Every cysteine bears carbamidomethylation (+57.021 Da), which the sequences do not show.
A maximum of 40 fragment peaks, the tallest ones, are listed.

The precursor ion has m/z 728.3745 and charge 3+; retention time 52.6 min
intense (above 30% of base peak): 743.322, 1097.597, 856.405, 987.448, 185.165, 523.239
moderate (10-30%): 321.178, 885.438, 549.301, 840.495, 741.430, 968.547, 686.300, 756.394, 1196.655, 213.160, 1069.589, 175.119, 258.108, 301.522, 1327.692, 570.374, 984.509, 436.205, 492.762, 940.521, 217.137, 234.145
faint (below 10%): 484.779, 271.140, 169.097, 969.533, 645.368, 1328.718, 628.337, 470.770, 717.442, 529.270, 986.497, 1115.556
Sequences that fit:
- LVSLRGDVQEVMLGYSDSSK | 99%
Calculated monoisotopic mass: 2182.0940 Da | Mass error: +3.5 ppm | Cleavages seen: 13 of 19 | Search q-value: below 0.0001 | From protein: Phosphoenolpyruvate carboxylase (ppc, A0ABY6I6E5) | Residues: 548-567 | Neutral mass: 2182.102 Da | Residues the ladder does not order: L1-V2, S3-D7, S19-K20
Fragment assignments:
ion	m/z
y2	234.145
y3	321.178
y4	436.205
y5	523.239
y6	686.300
y7	743.322
y8	856.405
y9	987.448
b2	213.160
b7	741.430
b8	840.495
b9	968.547
b9²⁺	484.779
b10	1097.597
b10²⁺	549.301
b11	1196.655
b12	1327.692
a2	185.165
internal QE	258.108

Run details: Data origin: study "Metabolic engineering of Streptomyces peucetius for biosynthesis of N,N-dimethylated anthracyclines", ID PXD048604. Species of origin: Streptomyces peucetius subsp. caesius. Digested with trypsin. Instrument: Q Exactive HF; fragmentation: HCD.